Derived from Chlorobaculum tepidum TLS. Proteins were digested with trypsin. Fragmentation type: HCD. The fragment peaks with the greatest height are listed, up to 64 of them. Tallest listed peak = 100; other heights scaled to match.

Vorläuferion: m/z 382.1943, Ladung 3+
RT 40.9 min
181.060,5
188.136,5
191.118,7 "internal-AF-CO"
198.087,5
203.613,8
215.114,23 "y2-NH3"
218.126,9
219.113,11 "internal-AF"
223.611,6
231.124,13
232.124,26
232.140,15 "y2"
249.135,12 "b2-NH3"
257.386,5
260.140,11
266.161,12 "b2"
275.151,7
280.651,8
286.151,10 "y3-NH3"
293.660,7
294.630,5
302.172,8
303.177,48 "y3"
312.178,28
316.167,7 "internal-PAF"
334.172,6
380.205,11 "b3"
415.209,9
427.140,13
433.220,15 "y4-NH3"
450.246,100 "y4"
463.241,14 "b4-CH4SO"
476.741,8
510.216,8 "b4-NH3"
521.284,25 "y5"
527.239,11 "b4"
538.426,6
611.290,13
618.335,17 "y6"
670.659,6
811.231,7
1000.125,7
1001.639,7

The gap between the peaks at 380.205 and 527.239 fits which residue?
The residue mass of methionine (M) with oxidation is 147.035, which matches the gap of 147.034.

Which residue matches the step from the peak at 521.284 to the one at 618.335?
The spacing of 97.051 matches proline (P), whose residue mass is 97.053.

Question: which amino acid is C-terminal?
Arginine (R)

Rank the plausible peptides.
KHNM[+15.9949]PAFAGR
Conf.: 99%

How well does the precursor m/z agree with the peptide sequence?
By calculation the m/z is 382.1942, which means an error of +0.3 ppm.